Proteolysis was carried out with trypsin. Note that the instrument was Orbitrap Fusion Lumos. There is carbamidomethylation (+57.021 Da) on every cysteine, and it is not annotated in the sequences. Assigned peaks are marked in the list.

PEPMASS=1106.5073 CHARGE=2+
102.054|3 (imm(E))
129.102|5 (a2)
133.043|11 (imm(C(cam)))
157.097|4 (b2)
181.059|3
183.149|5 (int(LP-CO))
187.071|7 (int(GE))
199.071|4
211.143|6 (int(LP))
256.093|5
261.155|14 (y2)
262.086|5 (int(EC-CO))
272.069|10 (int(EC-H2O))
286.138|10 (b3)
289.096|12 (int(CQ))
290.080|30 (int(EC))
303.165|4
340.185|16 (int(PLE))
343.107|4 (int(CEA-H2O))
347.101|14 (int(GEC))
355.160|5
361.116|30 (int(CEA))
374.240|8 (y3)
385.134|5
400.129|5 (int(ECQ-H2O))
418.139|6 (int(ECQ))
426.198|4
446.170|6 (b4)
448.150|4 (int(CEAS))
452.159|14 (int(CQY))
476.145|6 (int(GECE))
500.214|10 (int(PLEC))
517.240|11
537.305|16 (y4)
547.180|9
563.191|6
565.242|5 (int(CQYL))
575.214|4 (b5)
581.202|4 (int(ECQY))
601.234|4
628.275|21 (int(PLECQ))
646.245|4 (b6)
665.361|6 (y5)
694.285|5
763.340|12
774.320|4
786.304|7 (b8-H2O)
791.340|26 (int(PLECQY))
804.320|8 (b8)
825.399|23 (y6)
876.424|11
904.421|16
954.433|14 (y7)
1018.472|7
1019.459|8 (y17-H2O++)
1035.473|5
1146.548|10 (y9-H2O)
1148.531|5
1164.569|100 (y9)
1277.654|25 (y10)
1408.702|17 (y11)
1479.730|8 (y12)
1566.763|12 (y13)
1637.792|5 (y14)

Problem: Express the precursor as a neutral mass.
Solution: It is 2211.000 Da, since (m/z − 1.00728) × 2 gives that value.

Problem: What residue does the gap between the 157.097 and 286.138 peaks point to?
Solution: The gap comes to 129.041. The residue that fits is glutamate (E), residue mass 129.043.

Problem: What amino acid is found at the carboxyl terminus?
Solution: Lysine, i.e. K.

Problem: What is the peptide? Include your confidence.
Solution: VGECEASAMLPLECQYLNK - near certain

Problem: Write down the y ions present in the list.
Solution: y2, y3, y4, y5, y6, y7, y9, y10, y11, y12, y13 and y14.

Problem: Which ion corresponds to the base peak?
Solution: The peak at m/z 1164.569 belongs to y9, i.e. the last 9 residues (PLECQYLNK), charge 1+.